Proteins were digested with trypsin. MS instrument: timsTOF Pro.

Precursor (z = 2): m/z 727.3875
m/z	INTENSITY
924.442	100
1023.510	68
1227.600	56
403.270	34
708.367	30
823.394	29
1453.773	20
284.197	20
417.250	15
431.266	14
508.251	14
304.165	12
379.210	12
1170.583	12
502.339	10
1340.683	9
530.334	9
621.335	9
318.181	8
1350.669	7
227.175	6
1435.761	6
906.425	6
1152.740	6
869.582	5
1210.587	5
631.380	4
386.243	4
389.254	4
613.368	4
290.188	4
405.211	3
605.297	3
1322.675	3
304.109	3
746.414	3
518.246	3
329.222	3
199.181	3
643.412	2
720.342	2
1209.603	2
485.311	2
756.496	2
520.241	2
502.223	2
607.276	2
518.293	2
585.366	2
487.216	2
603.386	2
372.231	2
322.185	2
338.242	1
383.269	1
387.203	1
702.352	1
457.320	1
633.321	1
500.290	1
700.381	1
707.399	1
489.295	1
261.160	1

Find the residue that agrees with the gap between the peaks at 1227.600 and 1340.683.
Difference 113.083, in line with leucine or isoleucine (L/I) (residue mass 113.084).

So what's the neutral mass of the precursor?
It comes to 1452.760 Da, via (m/z − 1.00728) × 2.

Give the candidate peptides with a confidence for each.
LIGFVTDSIEGFR - 99%

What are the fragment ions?
322.185 → y2 +FR
379.210 → y3 +G
508.251 → y4 +E
621.335 → y5 +I
708.367 → y6 +S
823.394 → y7 +D
924.442 → y8 +T
1023.510 → y9 +V
1170.583 → y10 +F
1227.600 → y11 +G
1340.683 → y12 +I
227.175 → b2 +LI
284.197 → b3 +G
431.266 → b4 +F
530.334 → b5 +V
631.380 → b6 +T
746.414 → b7 +D
906.425 → y8-H2O
605.297 → y11-H2O 2+
1322.675 → y12-H2O
613.368 → b6-H2O
199.181 → a2
403.270 → a4
502.339 → a5
603.386 → a6
1453.773 → prec
304.165 → int GFV
318.181 → int IGF
405.211 → int GFVT
417.250 → int IGFV

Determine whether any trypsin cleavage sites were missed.
There are none.

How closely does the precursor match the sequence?
Error -0.6 ppm vs. calculated m/z 727.3879.